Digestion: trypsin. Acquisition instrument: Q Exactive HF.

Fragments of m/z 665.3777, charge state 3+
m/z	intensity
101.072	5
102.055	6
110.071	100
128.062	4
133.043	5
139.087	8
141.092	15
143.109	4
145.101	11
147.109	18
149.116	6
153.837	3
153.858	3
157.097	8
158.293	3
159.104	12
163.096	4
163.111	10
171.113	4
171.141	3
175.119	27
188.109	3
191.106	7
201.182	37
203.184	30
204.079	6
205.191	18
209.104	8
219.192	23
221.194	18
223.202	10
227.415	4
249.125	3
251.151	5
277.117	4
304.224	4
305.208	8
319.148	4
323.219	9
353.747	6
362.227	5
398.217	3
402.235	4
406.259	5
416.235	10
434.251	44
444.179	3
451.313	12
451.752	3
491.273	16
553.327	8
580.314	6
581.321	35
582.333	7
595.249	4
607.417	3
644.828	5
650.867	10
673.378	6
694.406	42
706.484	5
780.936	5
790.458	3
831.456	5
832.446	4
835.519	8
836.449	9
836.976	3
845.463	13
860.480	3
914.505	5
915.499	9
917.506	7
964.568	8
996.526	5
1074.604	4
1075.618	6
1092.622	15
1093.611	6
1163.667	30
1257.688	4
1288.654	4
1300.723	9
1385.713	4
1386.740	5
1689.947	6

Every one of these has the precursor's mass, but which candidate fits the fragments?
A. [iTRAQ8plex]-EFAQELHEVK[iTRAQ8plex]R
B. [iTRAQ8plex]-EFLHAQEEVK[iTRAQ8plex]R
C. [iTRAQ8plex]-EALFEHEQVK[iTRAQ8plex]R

It's B: [iTRAQ8plex]-EFLHAQEEVK[iTRAQ8plex]R. b and y ions matched in the spectrum: 11 for A, 21 for B and 8 for C.

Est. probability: 99%
Marked peaks: 101.07 imm. Q, 102.06 imm. E, 110.07 imm. H, 175.12 y1, 209.10 int(HA), 251.15 int(LH), 353.75 y3²⁺, 398.22 int(FLH), 406.26 a1, 416.24 b4²⁺, 434.25 b1, 451.75 b5²⁺, 553.33 a2, 580.31 b7²⁺, 581.32 b2, 582.33 y7²⁺, 607.42 y2, 644.83 b8²⁺, 650.87 y8²⁺, 694.41 b3, 706.48 y3, 780.94 y10²⁺, 790.46 int(EEVK[iTRAQ8plex]), 831.46 b4, 835.52 y4, 964.57 y5, 1074.60 y6-H2O, 1075.62 y6-NH3, 1092.62 y6, 1163.67 y7, 1288.65 b8, 1300.72 y8